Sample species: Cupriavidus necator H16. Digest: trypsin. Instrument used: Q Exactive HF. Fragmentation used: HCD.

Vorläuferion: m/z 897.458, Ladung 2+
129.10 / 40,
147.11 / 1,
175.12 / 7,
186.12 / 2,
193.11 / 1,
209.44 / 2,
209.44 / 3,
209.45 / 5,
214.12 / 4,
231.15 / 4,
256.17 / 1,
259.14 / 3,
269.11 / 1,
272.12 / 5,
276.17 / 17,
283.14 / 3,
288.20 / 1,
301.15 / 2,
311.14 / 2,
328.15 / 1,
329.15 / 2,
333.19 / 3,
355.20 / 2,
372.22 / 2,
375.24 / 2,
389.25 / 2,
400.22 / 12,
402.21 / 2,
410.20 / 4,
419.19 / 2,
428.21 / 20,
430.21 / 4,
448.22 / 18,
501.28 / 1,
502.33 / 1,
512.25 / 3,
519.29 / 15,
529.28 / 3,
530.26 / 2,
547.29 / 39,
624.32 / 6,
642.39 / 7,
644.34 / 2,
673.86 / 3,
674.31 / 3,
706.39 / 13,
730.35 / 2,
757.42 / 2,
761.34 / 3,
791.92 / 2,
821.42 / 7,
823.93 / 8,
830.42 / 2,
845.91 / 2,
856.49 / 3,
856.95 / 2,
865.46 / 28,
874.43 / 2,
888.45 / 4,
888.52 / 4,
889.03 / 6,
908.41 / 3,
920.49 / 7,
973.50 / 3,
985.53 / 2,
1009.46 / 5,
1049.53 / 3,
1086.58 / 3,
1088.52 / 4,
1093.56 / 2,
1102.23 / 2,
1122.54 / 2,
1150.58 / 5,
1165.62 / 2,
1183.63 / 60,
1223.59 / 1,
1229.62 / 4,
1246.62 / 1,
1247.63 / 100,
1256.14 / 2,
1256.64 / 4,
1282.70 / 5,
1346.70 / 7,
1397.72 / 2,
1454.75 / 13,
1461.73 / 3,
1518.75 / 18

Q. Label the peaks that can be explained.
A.
m/z 175.12: y1 +R
m/z 288.20: y2 +L
m/z 389.25: y3 +T
m/z 502.33: y4 +L
m/z 706.39: y6 +GM(ox)
m/z 821.42: y7 +D
m/z 920.49: y8 +V
m/z 1049.53: y9 +E
m/z 1150.58: y10 +T
m/z 1247.63: y11 +P
m/z 624.32: y11++
m/z 1346.70: y12 +V
m/z 673.86: y12++
m/z 1461.73: y13 +D
m/z 1518.75: y14 +G
m/z 823.93: y15++ +K
m/z 276.17: b2 +FK
m/z 333.19: b3 +G
m/z 448.22: b4 +D
m/z 547.29: b5 +V
m/z 644.34: b6 +P
m/z 874.43: b8 +TE
m/z 973.50: b9 +V
m/z 1088.52: b10 +D
m/z 372.22: y3-NH3
m/z 642.39: y6-CH4SO
m/z 757.42: y7-CH4SO
m/z 856.49: y8-CH4SO
m/z 985.53: y9-CH4SO
m/z 1086.58: y10-CH4SO
m/z 1183.63: y11-CH4SO
m/z 1229.62: y11-H2O
m/z 1282.70: y12-CH4SO
m/z 1397.72: y13-CH4SO
m/z 1454.75: y14-CH4SO
m/z 791.92: y15-CH4SO++
m/z 259.14: b2-NH3
m/z 430.21: b4-H2O
m/z 529.28: b5-H2O
m/z 530.26: b5-NH3
m/z 519.29: a5
m/z 865.46: precursor-CH4SO++
m/z 888.45: precursor-H2O++
m/z 186.12: int KG
m/z 272.12: int GDV
m/z 301.15: int KGD
m/z 328.15: int PTE
m/z 400.22: int KGDV

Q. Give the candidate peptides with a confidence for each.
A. FKGDVPTEVDGM(ox)LTLR (confidence 99%)

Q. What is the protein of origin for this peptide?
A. Polyisoprenoid-binding protein (H16_A3121, Q0K725), residues 116 to 131.